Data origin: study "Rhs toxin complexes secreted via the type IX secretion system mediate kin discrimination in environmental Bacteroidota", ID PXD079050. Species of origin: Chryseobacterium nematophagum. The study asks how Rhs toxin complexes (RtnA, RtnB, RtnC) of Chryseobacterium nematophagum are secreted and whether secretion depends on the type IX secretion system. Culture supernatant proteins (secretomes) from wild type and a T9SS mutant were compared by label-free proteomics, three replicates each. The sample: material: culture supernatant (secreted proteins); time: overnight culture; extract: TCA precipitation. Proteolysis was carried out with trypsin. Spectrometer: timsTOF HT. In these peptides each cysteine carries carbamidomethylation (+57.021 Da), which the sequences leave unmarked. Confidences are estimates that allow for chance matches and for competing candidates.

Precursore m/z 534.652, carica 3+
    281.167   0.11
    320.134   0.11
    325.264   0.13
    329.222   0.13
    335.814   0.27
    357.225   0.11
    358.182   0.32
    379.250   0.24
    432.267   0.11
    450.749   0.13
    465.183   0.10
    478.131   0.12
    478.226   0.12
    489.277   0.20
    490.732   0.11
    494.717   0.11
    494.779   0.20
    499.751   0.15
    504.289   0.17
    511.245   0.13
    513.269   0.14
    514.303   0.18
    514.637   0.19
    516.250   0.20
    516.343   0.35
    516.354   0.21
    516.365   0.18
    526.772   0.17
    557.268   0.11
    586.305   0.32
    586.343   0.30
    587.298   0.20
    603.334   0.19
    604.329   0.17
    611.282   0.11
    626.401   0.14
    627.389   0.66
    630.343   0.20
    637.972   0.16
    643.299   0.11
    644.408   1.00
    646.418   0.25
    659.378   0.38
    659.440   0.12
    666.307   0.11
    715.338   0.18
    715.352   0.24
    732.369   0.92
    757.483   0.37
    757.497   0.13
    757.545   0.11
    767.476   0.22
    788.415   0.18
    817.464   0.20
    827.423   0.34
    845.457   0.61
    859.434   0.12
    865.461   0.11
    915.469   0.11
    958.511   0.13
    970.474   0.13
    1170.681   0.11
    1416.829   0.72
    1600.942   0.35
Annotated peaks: 644.408 -> y6, 732.369 -> b7, 1416.829 -> y13, 627.389 -> y6-NH3, 845.457 -> b8, 659.378 -> y12++, 586.305 -> b6-NH3, 379.250 -> y7++, 516.354 -> y5, 817.464 -> a8, 489.277 -> b5, 603.334 -> b6, 715.338 -> b7-NH3, 757.497 -> y7, 329.222 -> y3-NH3, 1170.681 -> y11, 432.267 -> b4
Sequence: GKVFGNELLQGIAKK
Certainty: high
Also possible: n/a
Modified residues: none; Formula: C73H124N20O20; Monoisotopic mass: 1600.9301 Da; Cleavages seen: 9 of 14; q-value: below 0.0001; Observed mass: 1600.934 Da